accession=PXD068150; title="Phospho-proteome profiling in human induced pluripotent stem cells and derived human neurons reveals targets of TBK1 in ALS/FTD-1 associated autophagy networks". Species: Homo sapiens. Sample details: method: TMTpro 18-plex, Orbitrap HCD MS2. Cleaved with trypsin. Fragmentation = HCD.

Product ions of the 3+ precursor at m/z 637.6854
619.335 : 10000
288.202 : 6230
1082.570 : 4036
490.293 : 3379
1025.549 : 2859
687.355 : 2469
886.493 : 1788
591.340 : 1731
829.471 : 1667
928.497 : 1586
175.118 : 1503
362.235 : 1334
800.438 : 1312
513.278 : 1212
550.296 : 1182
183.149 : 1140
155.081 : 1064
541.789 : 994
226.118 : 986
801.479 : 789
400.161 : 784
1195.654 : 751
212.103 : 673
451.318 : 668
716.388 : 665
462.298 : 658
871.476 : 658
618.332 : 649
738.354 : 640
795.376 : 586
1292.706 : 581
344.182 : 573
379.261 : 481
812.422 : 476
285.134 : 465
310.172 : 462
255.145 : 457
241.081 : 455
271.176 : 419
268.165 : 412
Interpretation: (+304.21)-GQEPLGPGALHFDLR
Match confidence: high, 99%
Chemical formula: C80[13C]7H136N22[15N]2O24
Monoisotopic mass: 1910.0335 Da
Cleavages seen: 13 of 14
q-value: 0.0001
Source protein: Ribosome quality control complex subunit TCF25 (TCF25, Q9BQ70)
Position in protein: 15-29
Neutral mass: 1910.034 Da
Ions assigned: 175.118: y1 | 288.202: y2 | 550.296: y4 | 687.355: y5 | 344.182: y5(2+) | 800.438: y6 | 871.476: y7 | 928.497: y8 | 1025.549: y9 | 513.278: y9(2+) | 1082.570: y10 | 541.789: y10(2+) | 1195.654: y11 | 1292.706: y12 | 362.235: b1 | 490.293: b2 | 619.335: b3 | 716.388: b4 | 829.471: b5 | 886.493: b6 | 812.422: b13(2+) | 271.176: y2-NH3 | 462.298: a2 | 591.340: a3 | 801.479: a5 | 155.081: int(GP) | 212.103: int(GPG) | 226.118: int(PGA) | 268.165: int(PLG) | 285.134: int(HF) | 400.161: int(HFD)